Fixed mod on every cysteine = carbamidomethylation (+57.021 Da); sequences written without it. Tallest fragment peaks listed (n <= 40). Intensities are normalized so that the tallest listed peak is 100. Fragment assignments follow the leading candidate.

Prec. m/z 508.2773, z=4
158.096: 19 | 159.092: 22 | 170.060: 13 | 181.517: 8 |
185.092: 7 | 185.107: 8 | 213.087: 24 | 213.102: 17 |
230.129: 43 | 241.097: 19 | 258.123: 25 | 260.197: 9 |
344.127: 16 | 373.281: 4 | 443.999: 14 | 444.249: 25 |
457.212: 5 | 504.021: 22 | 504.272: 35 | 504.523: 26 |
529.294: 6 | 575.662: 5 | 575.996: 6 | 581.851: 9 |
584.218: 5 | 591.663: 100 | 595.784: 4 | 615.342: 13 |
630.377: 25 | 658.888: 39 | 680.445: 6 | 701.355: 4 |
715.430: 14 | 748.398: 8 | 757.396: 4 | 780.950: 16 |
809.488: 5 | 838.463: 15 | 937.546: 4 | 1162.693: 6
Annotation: 260.197 y2 | 373.281 y3 | 680.445 y6 | 809.488 y7 | 937.546 y8 | 1162.693 y10 | 581.851 y10++ | 630.377 y11++ | 658.888 y12++ | 715.430 y13++ | 780.950 y14++ | 838.463 y15++ | 591.663 y16+++ | 443.999 y16++++ | 615.342 y17+++ | 258.123 b2 | 230.129 a2 | 504.021 prec-NH3++++ | 185.092 internal PD-CO | 213.087 internal PD | 344.127 internal PDM | 457.212 internal PDML | 159.092 Imm-W | 444.249 y16++++ isotope | 504.272 prec-NH3++++ isotope | 504.523 prec-NH3++++ 2nd isotope
Ranked matches: {"WAPDMLGPPKQEGHLIIK": 0.99}
PTMs: none
Molecular formula: C94H148N24O24S
Precursor error: -0.9 ppm
Bond coverage: 13 of 17
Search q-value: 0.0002
Organism: Chlamydomonas reinhardtii
Neutral mass: 2029.080 Da
Order not fixed by the main ion series: P9-K10, G13-L15, I17-K18

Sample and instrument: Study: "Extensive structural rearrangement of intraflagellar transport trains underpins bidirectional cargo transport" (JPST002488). Taxonomy: Chlamydomonas reinhardtii. Conditions of this sample: strain: CC-4422 (dhc1b-3, mt+); genotype: dhc1b-3 temperature-sensitive dynein-2 heavy chain mutant; material: cilia; treatment: 34 °C for 10 hours, in situ DSSO cross-linking; medium: Tris-acetate-phosphate (TAP); extract: DSSO cross-linked peptides, size exclusion chromatography fraction; fraction: SEC C4. enzyme=trypsin. Run on Orbitrap Eclipse.